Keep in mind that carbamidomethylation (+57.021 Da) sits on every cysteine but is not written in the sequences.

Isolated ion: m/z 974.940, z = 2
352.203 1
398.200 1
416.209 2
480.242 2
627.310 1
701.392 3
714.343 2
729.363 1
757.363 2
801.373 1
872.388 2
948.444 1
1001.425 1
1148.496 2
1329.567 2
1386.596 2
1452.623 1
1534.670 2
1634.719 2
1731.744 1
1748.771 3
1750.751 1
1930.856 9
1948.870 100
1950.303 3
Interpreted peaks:
ion	m/z
parent	1948.870
y15	1748.771
b7	757.363
y4	480.242
y14	1634.719
b8	872.388
y6	714.343
y12	1386.596
b4	416.209
b10	1148.496
y11	1329.567
y15-NH3	1731.744
y8	948.444
a7	729.363
b4-H2O	398.200
y7	801.373
y5	627.310
b9	1001.425
b13-NH3	1452.623
What it could be:
1) SLNTFGHDEFSSFEFGK | almost certain
Mods: none
Protein's organism: Mus musculus
Measured neutral mass: 1947.865 Da
Peptide ends: one end was not made by the enzyme

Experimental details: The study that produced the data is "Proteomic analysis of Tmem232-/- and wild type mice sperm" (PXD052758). The origin of the sample is Mus musculus. Sample conditions: material: sperm from caudal epididymis; time: 8 weeks old; multiplexed genotypes: Tmem232 knockout and wild type. Digested with trypsin. Instrument used: timsTOF Pro. Fragment m/z values are singly charged equivalents where a charge could be assigned, and as recorded otherwise.